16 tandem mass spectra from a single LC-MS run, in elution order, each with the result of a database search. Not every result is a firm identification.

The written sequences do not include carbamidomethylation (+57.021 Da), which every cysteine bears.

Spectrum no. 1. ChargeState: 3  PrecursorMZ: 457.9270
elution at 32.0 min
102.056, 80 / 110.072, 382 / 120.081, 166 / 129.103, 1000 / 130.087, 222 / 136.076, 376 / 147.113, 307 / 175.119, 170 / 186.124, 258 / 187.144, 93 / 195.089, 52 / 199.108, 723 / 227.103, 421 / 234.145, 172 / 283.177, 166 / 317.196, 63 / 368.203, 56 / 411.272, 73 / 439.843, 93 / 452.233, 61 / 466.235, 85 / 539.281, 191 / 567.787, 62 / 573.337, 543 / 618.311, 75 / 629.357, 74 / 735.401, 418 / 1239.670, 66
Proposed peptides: {"PEPGKKPVSAFSK": "fairly confident, 90%"}
Fragment annotation:
y1-H2O 129.103
a2 199.108
y11^2+ 573.337
b2 227.103
y7 735.401
y1 147.113
internal-GK 186.124
y1-NH3 130.087
y5 539.281
y2 234.145
internal-PGK 283.177
immonium F 120.081
immonium E 102.056
internal-PGKK 411.272
y7^2+ 368.203

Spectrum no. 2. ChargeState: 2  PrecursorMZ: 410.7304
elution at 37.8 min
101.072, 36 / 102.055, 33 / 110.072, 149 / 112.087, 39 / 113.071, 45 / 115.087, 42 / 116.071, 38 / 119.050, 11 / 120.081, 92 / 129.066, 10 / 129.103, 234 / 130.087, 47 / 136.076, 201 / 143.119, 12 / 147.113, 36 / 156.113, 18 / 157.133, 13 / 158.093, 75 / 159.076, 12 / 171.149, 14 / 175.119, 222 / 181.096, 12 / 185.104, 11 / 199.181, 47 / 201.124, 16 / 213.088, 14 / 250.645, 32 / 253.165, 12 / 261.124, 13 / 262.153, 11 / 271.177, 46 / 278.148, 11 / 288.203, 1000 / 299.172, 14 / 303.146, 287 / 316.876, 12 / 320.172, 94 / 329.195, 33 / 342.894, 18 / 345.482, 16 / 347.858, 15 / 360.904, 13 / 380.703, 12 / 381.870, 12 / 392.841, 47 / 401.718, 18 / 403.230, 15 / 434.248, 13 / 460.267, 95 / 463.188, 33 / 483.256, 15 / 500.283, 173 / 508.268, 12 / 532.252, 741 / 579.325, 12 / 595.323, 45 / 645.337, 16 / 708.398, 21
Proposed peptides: {"KSSETLR": "leaning, 70%", "something unlisted": "doubtful, 30%"}
Fragment annotation:
y2 288.203
y1 175.119
y4-H2O 500.283
y1-NH3 158.093
y2-NH3 271.177
immonium R-NH3 112.087
immonium E 102.055
y4-H2O^2+ 250.645
p-H2O^2+ 401.718

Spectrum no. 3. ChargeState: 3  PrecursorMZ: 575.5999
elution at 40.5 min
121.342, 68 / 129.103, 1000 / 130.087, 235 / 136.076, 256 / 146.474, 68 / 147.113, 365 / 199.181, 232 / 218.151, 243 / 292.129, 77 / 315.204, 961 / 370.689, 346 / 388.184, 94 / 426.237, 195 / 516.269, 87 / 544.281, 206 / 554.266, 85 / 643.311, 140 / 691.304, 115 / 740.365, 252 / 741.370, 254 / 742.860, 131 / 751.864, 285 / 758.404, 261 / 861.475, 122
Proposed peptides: {"SGKDGVM(ox)EM(ox)NSIEPAK": "fairly confident, 90%"}
Fragment annotation:
y1-H2O 129.103
y3 315.204
y1 147.113
y7 758.404
y2 218.151
y1-NH3 130.087
y4-H2O 426.237
b7 691.304
b4 388.184
p-CH4SO^3+ 554.266

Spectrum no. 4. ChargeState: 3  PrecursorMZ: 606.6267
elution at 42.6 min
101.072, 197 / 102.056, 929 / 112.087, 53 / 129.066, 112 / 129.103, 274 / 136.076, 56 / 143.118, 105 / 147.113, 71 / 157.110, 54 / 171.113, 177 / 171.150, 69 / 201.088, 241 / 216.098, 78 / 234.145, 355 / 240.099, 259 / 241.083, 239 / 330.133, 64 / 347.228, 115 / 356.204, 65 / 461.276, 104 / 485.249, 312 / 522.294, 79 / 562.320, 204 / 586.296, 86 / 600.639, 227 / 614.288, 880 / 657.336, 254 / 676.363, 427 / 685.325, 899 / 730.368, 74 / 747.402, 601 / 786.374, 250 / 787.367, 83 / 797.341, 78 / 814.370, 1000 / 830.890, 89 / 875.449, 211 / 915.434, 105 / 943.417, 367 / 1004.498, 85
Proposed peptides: {"RQAEEAEEQANTNLSK": "confident, 99%"}
Fragment annotation:
b7 814.370
immonium E 102.056
b6 685.325
b5 614.288
y7 747.402
y6 676.363
b8 943.417
y2 234.145
b4 485.249
y1-H2O 129.103
a6 657.336
a7 786.374
internal-AE 201.088
y8 875.449
y5 562.320
immonium Q 101.072
y3 347.228
y4 461.276
a5 586.296
y9 1004.498
b7-NH3 797.341
internal-NT 216.098
y7-NH3 730.368
y1 147.113
b3 356.204
internal-AEE 330.133
immonium R-NH3 112.087

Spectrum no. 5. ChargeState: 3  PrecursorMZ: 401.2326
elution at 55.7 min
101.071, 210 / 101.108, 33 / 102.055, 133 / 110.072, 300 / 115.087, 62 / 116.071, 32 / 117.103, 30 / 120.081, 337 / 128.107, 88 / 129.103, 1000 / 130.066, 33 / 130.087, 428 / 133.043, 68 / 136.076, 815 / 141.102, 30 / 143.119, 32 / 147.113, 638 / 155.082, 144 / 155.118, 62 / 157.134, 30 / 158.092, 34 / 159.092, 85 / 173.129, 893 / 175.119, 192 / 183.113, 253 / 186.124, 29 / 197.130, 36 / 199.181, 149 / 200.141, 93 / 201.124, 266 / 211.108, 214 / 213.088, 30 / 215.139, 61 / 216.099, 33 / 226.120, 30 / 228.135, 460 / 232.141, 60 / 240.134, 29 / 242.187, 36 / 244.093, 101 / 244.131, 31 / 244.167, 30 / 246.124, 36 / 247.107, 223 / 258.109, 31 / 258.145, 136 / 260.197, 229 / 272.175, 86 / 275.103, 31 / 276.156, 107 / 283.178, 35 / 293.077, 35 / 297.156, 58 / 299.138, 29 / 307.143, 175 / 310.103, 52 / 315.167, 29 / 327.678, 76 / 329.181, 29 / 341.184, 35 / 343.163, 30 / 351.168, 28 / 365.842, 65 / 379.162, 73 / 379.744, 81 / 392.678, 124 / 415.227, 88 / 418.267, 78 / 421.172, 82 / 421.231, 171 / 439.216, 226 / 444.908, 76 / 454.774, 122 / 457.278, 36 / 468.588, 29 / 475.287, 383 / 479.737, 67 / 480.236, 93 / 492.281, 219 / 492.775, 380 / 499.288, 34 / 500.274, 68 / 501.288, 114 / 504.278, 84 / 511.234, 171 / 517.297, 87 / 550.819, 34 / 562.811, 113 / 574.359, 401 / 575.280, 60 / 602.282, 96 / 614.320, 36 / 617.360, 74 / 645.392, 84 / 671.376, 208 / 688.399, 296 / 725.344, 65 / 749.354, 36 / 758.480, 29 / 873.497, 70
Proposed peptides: {"TVQDLKQEIK": "confident, 99%"}
Fragment annotation:
y1-H2O 129.103
a2 173.129
y1 147.113
y1-NH3 130.087
y8-NH3^2+ 492.775
b2 201.124
b2-H2O 183.113
y2 260.197
y8-H2O^2+ 492.281
immonium Q 101.071
immonium E 102.055
y8^2+ 501.288
y4 517.297
y5 645.392
y6^2+ 379.744
y7 873.497
y4-NH3 500.274
y2-H2O 242.187
y9^2+ 550.819
y4-H2O 499.288
immonium K 101.108
internal-VQD 343.163
y6 758.480
b3 329.181

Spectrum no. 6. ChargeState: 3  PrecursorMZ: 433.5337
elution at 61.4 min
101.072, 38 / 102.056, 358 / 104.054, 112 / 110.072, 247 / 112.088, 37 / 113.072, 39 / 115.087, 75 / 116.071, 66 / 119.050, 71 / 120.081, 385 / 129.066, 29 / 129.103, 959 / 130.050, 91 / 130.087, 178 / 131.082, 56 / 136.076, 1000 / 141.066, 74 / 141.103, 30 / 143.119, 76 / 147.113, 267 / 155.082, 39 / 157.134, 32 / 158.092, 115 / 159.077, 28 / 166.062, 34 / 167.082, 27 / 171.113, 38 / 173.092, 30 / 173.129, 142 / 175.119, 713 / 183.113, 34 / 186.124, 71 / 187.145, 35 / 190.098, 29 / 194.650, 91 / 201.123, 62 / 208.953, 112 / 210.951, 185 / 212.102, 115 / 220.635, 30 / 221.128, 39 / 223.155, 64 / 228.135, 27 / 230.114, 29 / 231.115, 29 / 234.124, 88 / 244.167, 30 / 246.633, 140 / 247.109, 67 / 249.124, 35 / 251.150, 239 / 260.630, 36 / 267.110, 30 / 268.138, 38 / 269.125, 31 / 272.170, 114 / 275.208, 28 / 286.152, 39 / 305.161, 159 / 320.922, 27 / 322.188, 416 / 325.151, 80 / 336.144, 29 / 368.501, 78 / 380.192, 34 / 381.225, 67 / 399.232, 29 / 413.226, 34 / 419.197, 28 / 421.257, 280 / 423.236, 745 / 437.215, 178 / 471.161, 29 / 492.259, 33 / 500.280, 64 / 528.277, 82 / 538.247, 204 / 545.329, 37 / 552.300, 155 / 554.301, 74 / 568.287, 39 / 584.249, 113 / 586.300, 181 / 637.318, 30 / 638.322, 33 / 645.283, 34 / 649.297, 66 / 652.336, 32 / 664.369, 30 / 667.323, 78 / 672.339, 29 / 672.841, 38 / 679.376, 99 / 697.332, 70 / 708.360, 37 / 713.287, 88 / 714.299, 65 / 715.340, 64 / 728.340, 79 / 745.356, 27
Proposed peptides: {"LHEGM(ox)EYTFR": "confident, 99%"}
Fragment annotation:
immonium Y 136.076
y3 423.236
y1 175.119
y2 322.188
immonium F 120.081
immonium E 102.056
immonium H 110.072
b2 251.150
y4 586.300
b4 437.215
y2-NH3 305.161
y1-NH3 158.092
b5 584.249
immonium M 104.054
b6 713.287
y5-H2O 697.332
b6-CH4SO 649.297
y5 715.340
a2 223.155
internal-TF-CO 221.128
y4-H2O 568.287
immonium R-NH3 112.088
internal-TF 249.124
b3 380.192
internal-HE 267.110
internal-TF-H2O 231.115

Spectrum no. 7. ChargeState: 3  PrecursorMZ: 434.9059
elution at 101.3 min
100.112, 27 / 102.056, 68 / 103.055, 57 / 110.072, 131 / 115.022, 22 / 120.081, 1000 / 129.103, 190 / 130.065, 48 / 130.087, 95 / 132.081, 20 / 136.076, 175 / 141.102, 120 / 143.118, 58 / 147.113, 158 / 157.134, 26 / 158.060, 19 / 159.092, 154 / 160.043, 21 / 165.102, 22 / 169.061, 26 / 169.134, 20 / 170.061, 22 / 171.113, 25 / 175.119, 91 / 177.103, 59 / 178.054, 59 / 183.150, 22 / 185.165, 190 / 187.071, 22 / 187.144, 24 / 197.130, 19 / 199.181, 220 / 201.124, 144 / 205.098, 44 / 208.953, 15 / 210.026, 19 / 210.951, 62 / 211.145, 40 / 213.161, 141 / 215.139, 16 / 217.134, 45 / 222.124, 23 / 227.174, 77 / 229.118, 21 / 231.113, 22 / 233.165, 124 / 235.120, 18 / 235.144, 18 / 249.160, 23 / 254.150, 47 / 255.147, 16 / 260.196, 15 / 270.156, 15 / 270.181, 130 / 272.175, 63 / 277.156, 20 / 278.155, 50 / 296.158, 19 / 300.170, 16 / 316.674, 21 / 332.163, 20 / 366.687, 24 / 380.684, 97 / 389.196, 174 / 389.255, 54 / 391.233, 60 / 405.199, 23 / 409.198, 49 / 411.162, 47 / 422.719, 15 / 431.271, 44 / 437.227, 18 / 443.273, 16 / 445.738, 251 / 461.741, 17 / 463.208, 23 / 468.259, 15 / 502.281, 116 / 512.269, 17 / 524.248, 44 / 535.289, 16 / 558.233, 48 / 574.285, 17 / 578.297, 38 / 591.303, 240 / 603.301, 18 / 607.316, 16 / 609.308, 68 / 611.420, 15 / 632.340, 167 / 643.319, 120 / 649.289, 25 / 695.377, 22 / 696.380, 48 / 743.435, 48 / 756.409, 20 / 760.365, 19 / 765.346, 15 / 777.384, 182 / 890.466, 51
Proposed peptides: {"EGLLLWCQRK": "confident, 99%"}
Fragment annotation:
y6^2+ 445.738
y4 591.303
y1-H2O 129.103
y5 777.384
y5^2+ 389.196
y1 147.113
immonium W 159.092
y7^2+ 502.281
y5-NH3^2+ 380.684
y1-NH3 130.087
a1 102.056
y6 890.466
y3 431.271
b2-H2O 169.061
b2 187.071
y5-NH3 760.365
y4^2+ 296.158
y6-NH3^2+ 437.227
y4-NH3 574.285

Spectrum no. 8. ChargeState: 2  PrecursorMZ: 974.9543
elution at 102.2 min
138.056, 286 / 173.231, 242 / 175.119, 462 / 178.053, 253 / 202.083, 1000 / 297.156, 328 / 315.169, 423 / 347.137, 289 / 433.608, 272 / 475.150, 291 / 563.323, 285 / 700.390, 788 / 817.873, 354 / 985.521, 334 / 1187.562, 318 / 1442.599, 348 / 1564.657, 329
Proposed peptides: {"NSIASSSDSDDGLHQFLR": "fairly confident, 90%"}
Fragment annotation:
b2 202.083
y5 700.390
y1 175.119
b3 315.169
y15^2+ 817.873
y8 985.521
b3-H2O 297.156
y10 1187.562
y4 563.323

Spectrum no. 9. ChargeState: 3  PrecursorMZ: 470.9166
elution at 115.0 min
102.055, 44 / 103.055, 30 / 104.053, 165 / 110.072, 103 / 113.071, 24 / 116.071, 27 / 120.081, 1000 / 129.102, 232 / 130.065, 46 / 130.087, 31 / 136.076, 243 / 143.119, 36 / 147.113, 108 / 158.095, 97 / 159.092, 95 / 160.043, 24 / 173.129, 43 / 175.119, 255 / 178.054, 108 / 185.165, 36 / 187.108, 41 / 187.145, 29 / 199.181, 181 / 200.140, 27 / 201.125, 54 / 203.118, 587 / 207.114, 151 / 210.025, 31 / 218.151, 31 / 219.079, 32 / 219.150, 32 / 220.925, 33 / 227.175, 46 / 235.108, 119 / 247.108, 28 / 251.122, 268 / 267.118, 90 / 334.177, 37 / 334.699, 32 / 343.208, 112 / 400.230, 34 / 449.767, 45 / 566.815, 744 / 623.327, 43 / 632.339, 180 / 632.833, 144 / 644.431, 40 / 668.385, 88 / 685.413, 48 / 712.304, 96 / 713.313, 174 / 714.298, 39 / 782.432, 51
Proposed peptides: {"FMSFVNPLSGRR": "confident, 99%"}
Fragment annotation:
immonium F 120.081
y10^2+ 566.815
a2 251.122
y1 175.119
y11^2+ 632.339
immonium M 104.053
internal-SF-CO 207.114
internal-SF 235.108
y6^2+ 343.208
y1-NH3 158.095
y6-NH3 668.385
internal-LS 201.125
y7-NH3 782.432
y6 685.413
y8^2+ 449.767
y11-H2O^2+ 623.327
internal-LS-CO 173.129
internal-SFV 334.177
y7^2+ 400.230
y6-NH3^2+ 334.699
internal-MS 219.079

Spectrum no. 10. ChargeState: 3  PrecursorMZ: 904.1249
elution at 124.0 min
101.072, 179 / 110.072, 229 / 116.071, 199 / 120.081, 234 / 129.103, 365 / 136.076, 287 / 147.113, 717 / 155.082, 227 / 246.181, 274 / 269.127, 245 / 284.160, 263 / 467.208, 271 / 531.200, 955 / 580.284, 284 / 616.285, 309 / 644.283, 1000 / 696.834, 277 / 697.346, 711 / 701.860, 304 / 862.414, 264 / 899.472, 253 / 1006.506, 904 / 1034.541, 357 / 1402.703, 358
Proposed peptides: {"(ac)-M(ox)FHGIPATPGIGAPGNKPELYEEVK": "fairly confident, 90%"}
Fragment annotation:
b5 644.283
b4 531.200
y8 1006.506
y1 147.113
y1-H2O 129.103
y12 1402.703
a5 616.285
y12^2+ 701.860
immonium Y 136.076
b5-CH4SO 580.284
y2 246.181
y17^2+ 899.472
immonium F 120.081
immonium H 110.072
internal-PG 155.082

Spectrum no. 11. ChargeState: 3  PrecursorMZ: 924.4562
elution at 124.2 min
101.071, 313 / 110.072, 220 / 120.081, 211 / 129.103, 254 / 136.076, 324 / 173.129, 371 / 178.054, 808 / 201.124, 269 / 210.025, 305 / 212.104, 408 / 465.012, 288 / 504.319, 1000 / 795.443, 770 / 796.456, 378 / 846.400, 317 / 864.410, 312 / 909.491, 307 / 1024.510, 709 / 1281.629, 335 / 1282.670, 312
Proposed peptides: {"VTPNGYTLDQCIQTGVDNPGHPFIK": "tentative, 60%", "something unlisted": "tentative, 40%"}
Fragment annotation:
y4 504.319
y7 795.443
y9 1024.510
internal-PN 212.104
a2 173.129
immonium Y 136.076
immonium Q 101.071
y8 909.491
b2 201.124
y1-H2O 129.103
immonium H 110.072
immonium F 120.081

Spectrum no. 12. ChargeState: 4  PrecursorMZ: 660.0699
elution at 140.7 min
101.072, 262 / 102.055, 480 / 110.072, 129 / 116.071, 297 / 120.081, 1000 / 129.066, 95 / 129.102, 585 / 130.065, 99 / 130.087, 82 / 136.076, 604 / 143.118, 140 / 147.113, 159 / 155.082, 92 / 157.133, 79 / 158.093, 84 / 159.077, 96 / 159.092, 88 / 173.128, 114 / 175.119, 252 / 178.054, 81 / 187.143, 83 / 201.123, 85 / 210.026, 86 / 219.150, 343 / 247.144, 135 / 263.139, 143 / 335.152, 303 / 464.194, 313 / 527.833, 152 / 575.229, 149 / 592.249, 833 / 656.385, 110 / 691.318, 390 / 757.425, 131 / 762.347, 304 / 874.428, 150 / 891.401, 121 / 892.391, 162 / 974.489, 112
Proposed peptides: {"KKMESDLTQLQSEVEEAVQECR": "fairly confident, 90%"}
Fragment annotation:
y4 592.249
b2^2+ 129.102
immonium E 102.055
y5 691.318
y3 464.194
y6 762.347
y2 335.152
immonium Q 101.072
y1 175.119
y4-NH3 575.229
y7 891.401
y1-NH3 158.093
b3^3+ 130.087

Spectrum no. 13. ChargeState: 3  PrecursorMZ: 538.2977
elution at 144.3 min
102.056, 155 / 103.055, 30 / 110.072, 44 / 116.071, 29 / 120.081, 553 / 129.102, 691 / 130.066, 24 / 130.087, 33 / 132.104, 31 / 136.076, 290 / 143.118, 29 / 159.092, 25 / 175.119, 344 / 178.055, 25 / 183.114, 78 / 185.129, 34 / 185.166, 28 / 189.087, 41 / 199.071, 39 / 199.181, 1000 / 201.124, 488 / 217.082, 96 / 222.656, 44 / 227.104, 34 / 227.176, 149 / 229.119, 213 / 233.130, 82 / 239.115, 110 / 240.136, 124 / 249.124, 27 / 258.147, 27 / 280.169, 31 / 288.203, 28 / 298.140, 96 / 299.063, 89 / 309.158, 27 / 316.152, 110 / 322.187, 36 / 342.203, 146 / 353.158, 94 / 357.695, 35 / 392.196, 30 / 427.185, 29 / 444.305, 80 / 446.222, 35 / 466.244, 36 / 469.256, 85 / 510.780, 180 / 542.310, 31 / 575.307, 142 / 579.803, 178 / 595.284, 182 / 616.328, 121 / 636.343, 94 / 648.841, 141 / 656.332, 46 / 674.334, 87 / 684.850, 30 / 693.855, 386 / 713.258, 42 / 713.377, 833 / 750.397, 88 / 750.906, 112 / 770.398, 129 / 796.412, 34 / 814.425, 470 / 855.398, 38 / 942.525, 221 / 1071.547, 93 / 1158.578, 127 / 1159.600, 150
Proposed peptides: {"LIDLSEKTPFFFR": "confident, 99%"}
Fragment annotation:
a2 199.181
y5 713.377
immonium F 120.081
internal-LS 201.124
y6 814.425
y11^2+ 693.855
y1 175.119
y7 942.525
internal-ID 229.119
y9^2+ 579.803
immonium E 102.056
b2 227.176
b3 342.203
internal-EK-H2O 240.136
y4 616.328
y12^2+ M+1 750.906
internal-DLS 316.152
internal-DLS-H2O 298.140
internal-SE 217.082
y10^2+ 636.343
y12^2+ 750.397
y3 469.256
internal-LS-H2O 183.114
internal-SE-CO 189.087
internal-SE-H2O 199.071
y2 322.187
internal-SEKT 446.222
y6-H2O 796.412
y11-H2O^2+ 684.850
internal-PFF 392.196
internal-EK 258.147

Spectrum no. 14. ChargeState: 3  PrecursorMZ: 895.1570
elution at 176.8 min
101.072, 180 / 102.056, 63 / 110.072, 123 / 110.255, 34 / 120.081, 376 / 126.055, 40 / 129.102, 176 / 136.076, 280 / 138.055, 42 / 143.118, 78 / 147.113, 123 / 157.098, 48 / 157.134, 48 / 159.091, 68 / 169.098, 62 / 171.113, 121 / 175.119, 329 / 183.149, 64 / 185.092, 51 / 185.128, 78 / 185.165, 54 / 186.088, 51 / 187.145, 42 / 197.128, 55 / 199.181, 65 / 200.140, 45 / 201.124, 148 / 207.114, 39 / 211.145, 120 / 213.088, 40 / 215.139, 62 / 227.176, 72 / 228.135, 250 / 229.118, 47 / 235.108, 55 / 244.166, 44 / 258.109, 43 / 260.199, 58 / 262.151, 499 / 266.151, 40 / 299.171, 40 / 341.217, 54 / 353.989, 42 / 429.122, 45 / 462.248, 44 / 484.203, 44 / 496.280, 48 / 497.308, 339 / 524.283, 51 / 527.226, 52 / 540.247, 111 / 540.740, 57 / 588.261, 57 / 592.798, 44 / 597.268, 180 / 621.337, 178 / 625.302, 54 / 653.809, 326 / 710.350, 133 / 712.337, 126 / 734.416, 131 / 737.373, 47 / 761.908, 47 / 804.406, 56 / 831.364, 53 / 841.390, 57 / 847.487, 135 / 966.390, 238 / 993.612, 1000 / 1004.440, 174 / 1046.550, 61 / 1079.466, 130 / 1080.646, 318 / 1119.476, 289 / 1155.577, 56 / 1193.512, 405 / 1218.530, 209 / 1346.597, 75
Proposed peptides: {"GFGGAM(ox)TDAAALNILALSPPAQNLLLK": "fairly confident, 90%"}
Fragment annotation:
y9 993.612
b13 1193.512
immonium F 120.081
y9^2+ 497.308
y10 1080.646
b11 966.390
immonium Q 101.072
internal-PPAQNL 621.337
y1-H2O 129.102
b12 1079.466
y1 147.113
y2 260.199
internal-LNI 341.217
b10-CH4SO 831.364
internal-GGA 186.088
internal-PAQNL 524.283
internal-DAA 258.109
y3^2+ 187.145
internal-ALN 299.171
internal-PPA 266.151

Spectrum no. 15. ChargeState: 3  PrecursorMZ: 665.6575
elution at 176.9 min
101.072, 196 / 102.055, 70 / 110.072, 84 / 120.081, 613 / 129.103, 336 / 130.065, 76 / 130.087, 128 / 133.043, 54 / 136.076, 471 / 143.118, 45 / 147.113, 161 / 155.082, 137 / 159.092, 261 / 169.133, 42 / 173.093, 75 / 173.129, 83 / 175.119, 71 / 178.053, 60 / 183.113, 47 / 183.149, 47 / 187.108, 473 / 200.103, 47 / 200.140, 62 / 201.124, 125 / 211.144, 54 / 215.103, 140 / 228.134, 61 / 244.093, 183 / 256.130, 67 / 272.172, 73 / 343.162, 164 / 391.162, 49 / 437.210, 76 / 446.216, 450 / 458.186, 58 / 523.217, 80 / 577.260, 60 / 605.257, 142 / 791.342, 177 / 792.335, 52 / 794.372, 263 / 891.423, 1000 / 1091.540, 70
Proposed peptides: {"DVQDFWISLPGTLCSEK": "confident, 99%"}
Fragment annotation:
y8 891.423
immonium F 120.081
a2 187.108
y8^2+ 446.216
y1-H2O 129.103
y7 794.372
immonium W 159.092
immonium Q 101.072
internal-QD 244.093
b6 791.342
b3 343.162
y1 147.113
b5 605.257
b2 215.103
internal-PG 155.082
y1-NH3 130.087
internal-IS 201.124
internal-IS-CO 173.129
y4 523.217
y8-H2O^2+ 437.210
y3-H2O^2+ 173.093
immonium E 102.055
y10 1091.540
internal-PGT 256.130
internal-VQ-CO 200.140
internal-VQ 228.134
a5 577.260
b4 458.186
internal-LP 211.144
immonium C(cam) 133.043
internal-QDF 391.162
internal-IS-H2O 183.113
internal-LP-CO 183.149

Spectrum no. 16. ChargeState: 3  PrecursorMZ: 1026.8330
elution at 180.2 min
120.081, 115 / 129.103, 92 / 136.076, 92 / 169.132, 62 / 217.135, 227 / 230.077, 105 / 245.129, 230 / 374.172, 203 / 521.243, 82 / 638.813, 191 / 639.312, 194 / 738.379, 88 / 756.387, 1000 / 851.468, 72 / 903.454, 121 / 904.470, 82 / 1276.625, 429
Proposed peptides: {"DNNPVVVLENELM(ox)YGVPFEFPPEAQSK": "fairly confident, 90%"}
Fragment annotation:
y7 756.387
y11 1276.625
internal-PF 245.129
internal-PF-CO 217.135
internal-PFE 374.172
b6 639.312
y11^2+ 638.813
y8 903.454
immonium F 120.081
b2 230.077
y1-H2O 129.103
immonium Y 136.076
b7 738.379
internal-PFEF 521.243
b8 851.468

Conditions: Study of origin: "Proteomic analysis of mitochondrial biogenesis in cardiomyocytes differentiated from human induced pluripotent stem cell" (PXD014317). The study's record names Homo sapiens and Mus musculus. The sample: material: iPSC-derived cardiomyocytes; time: day 39 of differentiation; extract: mitochondria-enriched protein extract. The sample was digested using trypsin. Instrument of acquisition: Q Exactive.